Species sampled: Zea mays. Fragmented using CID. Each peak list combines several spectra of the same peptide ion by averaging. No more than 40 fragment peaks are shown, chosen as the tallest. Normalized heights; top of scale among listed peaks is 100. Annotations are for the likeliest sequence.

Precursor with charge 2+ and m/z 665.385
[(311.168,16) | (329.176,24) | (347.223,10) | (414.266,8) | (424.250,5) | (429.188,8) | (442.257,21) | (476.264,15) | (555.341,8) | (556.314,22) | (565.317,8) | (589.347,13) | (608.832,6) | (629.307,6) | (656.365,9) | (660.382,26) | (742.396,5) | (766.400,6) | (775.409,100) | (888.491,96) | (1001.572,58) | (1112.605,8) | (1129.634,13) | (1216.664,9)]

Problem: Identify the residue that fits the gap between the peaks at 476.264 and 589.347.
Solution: A gap of 113.083 fits leucine or isoleucine (L/I), residue mass 113.084.

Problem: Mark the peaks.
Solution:
mz,ion
347.223,y3
476.264,y4
589.347,y5
660.382,y6
775.409,y7
888.491,y8
1001.572,y9
1129.634,y10
565.317,y10 2+
1216.664,y11
608.832,y11 2+
329.176,b3
442.257,b4
555.341,b5
1112.605,y10-NH3
556.314,y10-H2O 2+
311.168,b3-H2O
424.250,b4-H2O
414.266,a4
656.365,precursor-H2O 2+
429.188,internal-DALE

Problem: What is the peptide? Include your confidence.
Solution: LSQLIDALELSK
Probability: 0.99
Alternative assignments: n/a